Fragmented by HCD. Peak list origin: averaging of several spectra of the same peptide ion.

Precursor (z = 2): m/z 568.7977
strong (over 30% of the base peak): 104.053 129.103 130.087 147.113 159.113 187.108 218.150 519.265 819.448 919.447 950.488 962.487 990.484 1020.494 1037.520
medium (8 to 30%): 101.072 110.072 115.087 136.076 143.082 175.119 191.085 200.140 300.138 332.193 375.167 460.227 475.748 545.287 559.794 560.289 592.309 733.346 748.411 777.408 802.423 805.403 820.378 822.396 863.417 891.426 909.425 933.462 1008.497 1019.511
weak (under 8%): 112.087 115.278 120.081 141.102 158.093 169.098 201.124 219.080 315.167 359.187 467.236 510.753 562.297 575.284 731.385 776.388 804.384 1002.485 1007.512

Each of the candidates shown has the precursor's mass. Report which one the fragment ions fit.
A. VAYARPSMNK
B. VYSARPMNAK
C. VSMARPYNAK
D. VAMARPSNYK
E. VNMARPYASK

The answer is C.

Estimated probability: 99%
Fragment annotation: 104.053 imm M; 112.087 imm R-NH3; 129.103 y1-H2O+; 130.087 y1-NH3+; 136.076 imm Y; 147.113 y1+; 159.113 a2+; 169.098 b2-H2O+; 187.108 b2+; 191.085 int SM-CO; 200.140 y2-H2O+; 201.124 y2-NH3+; 218.150 y2+; 219.080 int SM; 300.138 b3-H2O+; 315.167 y3-NH3+; 332.193 y3+; 359.187 int MAR; 375.167 int PYN; 460.227 b8++; 467.236 y8-NH3++; 475.748 y8++; 510.753 y9-NH3++; 519.265 y9++; 545.287 b5+; 559.794 precursor-H2O++; 560.289 precursor-NH3++; 575.284 y5-NH3+; 592.309 y5+; 731.385 y6-NH3+; 748.411 y6+; 777.408 a7+; 802.423 y7-NH3+; 805.403 b7+; 819.448 y7+; 919.447 b8+; 933.462 y8-NH3+; 950.488 y8+; 962.487 a9+; 990.484 b9+; 1019.511 y9-H2O+; 1020.494 y9-NH3+; 1037.520 y9+